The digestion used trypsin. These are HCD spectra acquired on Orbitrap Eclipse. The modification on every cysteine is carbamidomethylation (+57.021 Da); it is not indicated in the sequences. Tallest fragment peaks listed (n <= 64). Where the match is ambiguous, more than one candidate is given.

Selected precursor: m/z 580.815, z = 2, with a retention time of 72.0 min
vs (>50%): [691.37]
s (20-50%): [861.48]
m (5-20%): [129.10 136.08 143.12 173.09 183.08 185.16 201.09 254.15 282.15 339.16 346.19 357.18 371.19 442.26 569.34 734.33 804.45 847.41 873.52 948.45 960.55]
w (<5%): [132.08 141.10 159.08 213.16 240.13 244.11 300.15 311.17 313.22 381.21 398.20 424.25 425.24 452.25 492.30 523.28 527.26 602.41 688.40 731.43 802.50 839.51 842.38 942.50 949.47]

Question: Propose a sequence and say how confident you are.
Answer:
- EAVGIPAAASFK (confidence 0.99)

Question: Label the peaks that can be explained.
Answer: y1-H2O = 129.10, internal AS = 159.08, a2 = 173.09, b2-H2O = 183.08, b2 = 201.09, internal PAA = 240.13, b3-H2O = 282.15, b3 = 300.15, internal PAAA = 311.17, b4-H2O = 339.16, y7^2 = 346.19, b4 = 357.18, y3 = 381.21, internal PAAAS = 398.20, y4 = 452.25, y7 = 691.37, y8 = 804.45, y9 = 861.48, y10 = 960.55